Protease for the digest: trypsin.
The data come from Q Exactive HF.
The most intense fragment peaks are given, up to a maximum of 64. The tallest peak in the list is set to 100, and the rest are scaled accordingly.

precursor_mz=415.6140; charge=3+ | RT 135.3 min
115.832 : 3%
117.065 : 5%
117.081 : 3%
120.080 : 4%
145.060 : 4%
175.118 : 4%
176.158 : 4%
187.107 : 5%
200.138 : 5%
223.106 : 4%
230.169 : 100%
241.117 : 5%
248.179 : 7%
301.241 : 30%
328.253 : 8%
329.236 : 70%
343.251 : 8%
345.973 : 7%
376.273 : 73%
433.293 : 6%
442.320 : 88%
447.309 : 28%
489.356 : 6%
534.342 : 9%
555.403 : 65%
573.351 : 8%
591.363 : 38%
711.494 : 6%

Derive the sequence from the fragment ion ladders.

The 3+ precursor at m/z 415.6140 corresponds to a neutral mass of 1243.820 Da.

Here is the y series, read from the C-terminus and starting from water plus a proton (19.018):
y1 376.273: +357.255 = K(+229.16)
y2 447.309: +71.036 = A
y3 534.342: +87.033 = S
y4 591.363: +57.021 = G
Step from the last y ion to MH+: 653.46 = a stretch that the mass alone does not identify

b series, read from the N-terminus, starting from a proton (1.007):
b1 329.236: +328.229 = V with the terminal +229.16
b2 442.320: +113.084 = L/I
b3 555.403: +113.083 = L/I
b 711.494: +156.091 = possibly R, or G + V (order not shown)
Whole peptide (MH+, less water) minus the last b ion: 515.32 = a stretch that the mass alone does not identify

The complement of y 591.363 lies 99.07 from b 555.403: V

The peptide that matches is [+229.1629]-VLLVGSAK[+229.1629], with a calculated mass of 1243.827 Da. The steps do not tell L from I, so the letters chosen there are not shown by the ladders.

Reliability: very strong
Fragment matches: 230.17 is whole tag | 442.32 is b_2 | 376.27 is y_1 | 329.24 is b_1 | 555.40 is b_3 | 591.36 is y_4 | 301.24 is a_1 | 447.31 is y_2 | 534.34 is y_3 | 573.35 is y_4-H2O | 711.49 is b_5 | 117.07 is GS-CO internal | 145.06 is GS internal